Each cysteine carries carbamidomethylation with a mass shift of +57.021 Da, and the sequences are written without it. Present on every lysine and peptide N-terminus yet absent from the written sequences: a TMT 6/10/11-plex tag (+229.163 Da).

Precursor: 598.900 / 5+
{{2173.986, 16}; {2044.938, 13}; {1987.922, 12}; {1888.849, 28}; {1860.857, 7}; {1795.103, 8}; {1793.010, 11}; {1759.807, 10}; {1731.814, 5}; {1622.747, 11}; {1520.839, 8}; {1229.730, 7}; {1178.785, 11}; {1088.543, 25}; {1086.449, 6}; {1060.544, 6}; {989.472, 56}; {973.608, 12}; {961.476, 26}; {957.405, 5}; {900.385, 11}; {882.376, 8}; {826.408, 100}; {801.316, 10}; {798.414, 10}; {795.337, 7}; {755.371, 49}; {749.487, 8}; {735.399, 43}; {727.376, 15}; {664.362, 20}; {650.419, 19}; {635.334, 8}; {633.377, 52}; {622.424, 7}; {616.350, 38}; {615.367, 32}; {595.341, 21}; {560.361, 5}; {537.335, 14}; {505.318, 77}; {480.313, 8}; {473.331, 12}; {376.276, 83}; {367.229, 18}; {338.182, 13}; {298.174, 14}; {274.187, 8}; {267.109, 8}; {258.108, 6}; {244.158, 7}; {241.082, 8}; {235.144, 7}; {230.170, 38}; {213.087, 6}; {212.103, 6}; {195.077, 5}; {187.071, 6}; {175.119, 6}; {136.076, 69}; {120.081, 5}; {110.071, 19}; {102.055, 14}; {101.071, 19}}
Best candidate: HIDCAYVYQNEHEVGEAIQEK
Chance of being right: 0.99
Elemental formula: C125[13C]8H202N32[15N]2O42S
Calculated mass: 2989.4646 Da
Intensity explained: 72%
Backbone bonds with an ion: 16 of 20
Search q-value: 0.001
From protein: Aldo-keto reductase family 1 member B10 (AKR1B10, O60218)
Species: Homo sapiens
Precursor neutral mass: 2989.464 Da
Order not shown by the fragments: Y8-E11, A17-I18
Matched peaks:
{{2173.986, 16} "b16"; {2044.938, 13} "b15"; {1987.922, 12} "b14"; {1888.849, 28} "b13"; {1860.857, 7} "a13"; {1795.103, 8} "n/a"; {1793.010, 11} "n/a"; {1759.807, 10} "b12"; {1731.814, 5} "a12"; {1622.747, 11} "b11"; {1520.839, 8} "n/a"; {1229.730, 7} "n/a"; {1178.785, 11} "n/a"; {1088.543, 25} "b7"; {1086.449, 6} "n/a"; {1060.544, 6} "a7"; {989.472, 56} "b6"; {973.608, 12} "n/a"; {961.476, 26} "a6"; {957.405, 5} "n/a"; {900.385, 11} "n/a"; {882.376, 8} "n/a"; {826.408, 100} "b5"; {801.316, 10} "n/a"; {798.414, 10} "a5"; {795.337, 7} "n/a"; {755.371, 49} "b4"; {749.487, 8} "n/a"; {735.399, 43} "n/a"; {727.376, 15} "a4"; {664.362, 20} "n/a"; {650.419, 19} "n/a"; {635.334, 8} "n/a"; {633.377, 52} "y3"; {622.424, 7} "n/a"; {616.350, 38} "n/a"; {615.367, 32} "y3-H2O"; {595.341, 21} "b3"; {560.361, 5} "n/a"; {537.335, 14} "n/a"; {505.318, 77} "y2"; {480.313, 8} "b2"; {473.331, 12} "n/a"; {376.276, 83} "y1"; {367.229, 18} "b1"; {338.182, 13} "n/a"; {298.174, 14} "b3(2+)"; {274.187, 8} "n/a"; {267.109, 8} "internal EH"; {258.108, 6} "internal QE"; {244.158, 7} "y2-H2O(2+)"; {241.082, 8} "n/a"; {235.144, 7} "n/a"; {230.170, 38} "cleaved tag"; {213.087, 6} "n/a"; {212.103, 6} "n/a"; {195.077, 5} "n/a"; {187.071, 6} "internal GE"; {175.119, 6} "n/a"; {136.076, 69} "imm Y"; {120.081, 5} "n/a"; {110.071, 19} "imm H"; {102.055, 14} "imm E"; {101.071, 19} "imm Q"}

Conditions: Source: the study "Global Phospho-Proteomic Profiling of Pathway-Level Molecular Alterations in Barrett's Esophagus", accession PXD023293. The origin of the sample is Homo sapiens. Experimental condition: material: esophageal biopsy; multiplexed: Barrett's esophagus, paired adjacent normal and non-Barrett's control biopsies. Protein cleavage by trypsin. Spectra were acquired on Q Exactive HF-X. Peaks come from MaxQuant's processed lists, in which most multiply charged fragments are given as 1+.